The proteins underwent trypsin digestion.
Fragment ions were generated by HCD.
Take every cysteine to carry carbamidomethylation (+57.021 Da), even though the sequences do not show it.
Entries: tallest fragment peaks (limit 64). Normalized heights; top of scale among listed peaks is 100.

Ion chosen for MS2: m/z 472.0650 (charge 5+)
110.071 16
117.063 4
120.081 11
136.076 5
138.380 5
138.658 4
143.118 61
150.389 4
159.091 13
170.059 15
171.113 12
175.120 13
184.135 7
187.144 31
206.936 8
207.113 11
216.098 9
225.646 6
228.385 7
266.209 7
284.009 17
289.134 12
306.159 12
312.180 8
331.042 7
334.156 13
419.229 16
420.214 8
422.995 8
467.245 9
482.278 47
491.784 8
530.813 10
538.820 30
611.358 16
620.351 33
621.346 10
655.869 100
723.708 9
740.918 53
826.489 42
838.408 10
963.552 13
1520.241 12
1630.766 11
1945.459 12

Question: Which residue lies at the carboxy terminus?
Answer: That is arginine (R).

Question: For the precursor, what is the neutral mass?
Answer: Take the m/z, subtract 1.00728, multiply what remains by 5, and you get 2355.289 Da.

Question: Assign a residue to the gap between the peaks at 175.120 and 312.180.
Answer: The residue mass of histidine (H) is 137.059, which matches the gap of 137.060.

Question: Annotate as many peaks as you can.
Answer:
- 175.12: y1 +R
- 312.18: y2 +H
- 611.36: y5 +SIV
- 826.49: y7 +SK
- 963.55: y8 +H
- 482.28: y8++
- 538.82: y9++ +L
- 620.35: y10++ +Y
- 655.87: y11++ +A
- 740.92: y13++ +GI
- 334.16: b2 +WF
- 306.16: a2
- 143.12: internal LG-CO
- 171.11: internal LG
- 216.10: internal SQ
- 110.07: H immonium
- 120.08: F immonium
- 136.08: Y immonium
- 159.09: W immonium

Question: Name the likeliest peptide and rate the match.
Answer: WFSQLTLGIAYLHSKSIVHR
Probability correct: 99%

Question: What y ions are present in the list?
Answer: y1, y2, y5, y7, y8, y9, y10, y11 and y13.

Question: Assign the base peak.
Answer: m/z 655.869 = y11++; the last 11 residues (AYLHSKSIVHR), charge 2+.